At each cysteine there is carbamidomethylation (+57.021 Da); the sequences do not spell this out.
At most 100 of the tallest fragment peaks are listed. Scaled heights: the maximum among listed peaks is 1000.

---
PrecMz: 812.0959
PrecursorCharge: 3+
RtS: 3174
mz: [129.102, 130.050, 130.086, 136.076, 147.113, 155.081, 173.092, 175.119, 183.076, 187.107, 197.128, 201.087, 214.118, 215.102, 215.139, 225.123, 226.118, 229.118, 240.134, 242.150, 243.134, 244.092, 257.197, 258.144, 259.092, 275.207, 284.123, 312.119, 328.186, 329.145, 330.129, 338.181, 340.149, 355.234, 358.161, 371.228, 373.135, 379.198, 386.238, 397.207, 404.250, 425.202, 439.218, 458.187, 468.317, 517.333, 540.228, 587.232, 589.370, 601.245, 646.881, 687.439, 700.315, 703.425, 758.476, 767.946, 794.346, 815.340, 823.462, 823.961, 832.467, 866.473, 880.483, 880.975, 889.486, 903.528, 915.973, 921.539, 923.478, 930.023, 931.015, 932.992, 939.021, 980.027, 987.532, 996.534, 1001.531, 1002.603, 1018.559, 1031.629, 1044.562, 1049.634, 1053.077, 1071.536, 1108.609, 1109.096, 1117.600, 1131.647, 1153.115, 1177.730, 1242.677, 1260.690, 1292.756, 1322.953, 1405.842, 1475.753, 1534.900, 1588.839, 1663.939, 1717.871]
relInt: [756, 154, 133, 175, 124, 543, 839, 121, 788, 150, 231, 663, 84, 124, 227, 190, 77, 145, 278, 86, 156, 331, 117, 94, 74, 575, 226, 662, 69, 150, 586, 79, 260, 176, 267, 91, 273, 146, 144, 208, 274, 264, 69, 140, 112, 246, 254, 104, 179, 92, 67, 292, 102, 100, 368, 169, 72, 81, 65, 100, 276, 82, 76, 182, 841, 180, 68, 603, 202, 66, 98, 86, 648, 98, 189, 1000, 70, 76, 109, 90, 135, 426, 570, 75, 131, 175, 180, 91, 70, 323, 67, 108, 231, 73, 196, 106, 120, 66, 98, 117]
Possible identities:
* EAELDVNEELDKKYAGLLEKK - 0.99
Molecular formula: C107H176N26O38; Theoretical neutral mass: 2433.2639 Da; Share of listed intensity explained: 80%; Cleavages seen: 19 of 20; Protein: Platelet-activating factor acetylhydrolase IB subunit beta (PAFAH1B1, P43034); Protein positions: 34-54; Protein's organism: Homo sapiens; Neutral mass: 2433.266 Da
Peak assignments: 129.10 is y1-H2O+, 130.09 is y1-NH3+, 136.08 is Y immonium, 147.11 is y1+, 173.09 is a2+, 183.08 is b2-H2O+, 187.11 is internal DV-CO, 201.09 is b2+, 214.12 is internal VN, 215.10 is internal DV, 215.14 is internal EL-CO, 225.12 is internal EL-H2O, 229.12 is internal LD, 240.13 is internal EK-H2O, 242.15 is internal AGL, 243.13 is internal EL, 244.09 is internal NE, 257.20 is y2-H2O+, 258.14 is internal EK, 259.09 is internal EE, 275.21 is y2+, 312.12 is b3-H2O+, 328.19 is internal LDV, 329.15 is internal DVN, 330.13 is b3+, 340.15 is internal ELD-H2O, 355.23 is internal AGLL, 358.16 is internal ELD, 371.23 is y7-NH3++, 373.14 is internal NEE, 386.24 is y3-H2O+, 404.25 is y3+, 425.20 is b4-H2O+, 458.19 is internal DVNE, 517.33 is y4+, 540.23 is b5-H2O+, 589.37 is y10++, 646.88 is y11++, 687.44 is y6+, 703.43 is y12++, 758.48 is y7+, 767.95 is y13++, 823.46 is y14-H2O++, 823.96 is y14-H2O++ iso1, 832.47 is y14++, 880.48 is y15-H2O++, 880.98 is y15-NH3++, 889.49 is y15++, 903.53 is y8-H2O+, 921.54 is y8+, 930.02 is y16-H2O++, 939.02 is y16++, 987.53 is y17-H2O++, 996.53 is y17++, 1031.63 is y9-H2O+, 1044.56 is y18-NH3++, 1049.63 is y9+, 1053.08 is y18++, 1071.54 is b19-H2O++, 1117.60 is y19++, 1153.12 is y20++, 1177.73 is y10+, 1292.76 is y11+, 1405.84 is y12+, 1663.94 is y14+

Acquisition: The specimen is from Homo sapiens. Recorded for this sample: clinical group: histologically normal; time: fetal; material: ovary; extract: basic reversed-phase peptide fractionation; method: basic reversed-phase fractionation, LTQ Orbitrap Elite; fraction: 04. Protease used: trypsin. The spectra were recorded with HCD fragmentation.